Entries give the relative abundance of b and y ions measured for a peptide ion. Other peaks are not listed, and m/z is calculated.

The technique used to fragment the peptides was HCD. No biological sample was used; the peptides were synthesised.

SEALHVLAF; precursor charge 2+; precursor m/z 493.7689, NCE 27
```text
166.0863; 100 y1
217.0819; 35 b2
237.1234; 42 y2
288.1190; 5 b3
319.1689; 7 b6^2
350.2130; 6 y6^2
375.7109; 4 b7^2
411.2294; 3 b8^2
538.2620; 21 b5
586.3348; 6 y5
637.3304; 43 b6
699.4188; 4 y6
750.4145; 53 b7
770.4559; 26 y7
821.4516; 56 b8
899.4985; 1 y8
```

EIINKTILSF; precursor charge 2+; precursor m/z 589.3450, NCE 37
```text
166.0863; 100 y1
243.1339; 25 b2
253.1183; 81 y2
366.2024; 3 y3
470.2609; 3 b4
580.3341; 9 y5
598.3559; 6 b5
699.4036; 13 b6
708.4291; 7 y6
812.4876; 4 b7
822.4720; 8 y7
935.5560; 4 y8
```

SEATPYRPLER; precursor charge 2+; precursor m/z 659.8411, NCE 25
```text
175.1190; 40 y1
217.0819; 7 b2
288.1190; 9 b3
304.1616; 2 y2
389.1667; 10 b4
465.7614; 7 y7^2
514.2984; 11 y4
516.2853; 3 y8^2
551.8038; 100 y9^2
805.3839; 6 b7
930.5156; 3 y7
1144.5634; 35 b10
```

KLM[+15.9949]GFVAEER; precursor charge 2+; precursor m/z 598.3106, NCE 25
```text
175.1190; 29 y1
242.1863; 27 b2
304.1616; 100 y2
389.2217; 16 b3
433.2041; 6 y3
477.7211; 15 y8^2
504.2412; 24 y4
534.2631; 32 y9^2
593.3116; 8 b5
603.3097; 26 y5
692.3800; 9 b6
750.3781; 10 y6
763.4171; 4 b7
807.3995; 48 y7
892.4597; 30 b8
954.4349; 51 y8
1021.5023; 8 b9
1067.5190; 33 y9
```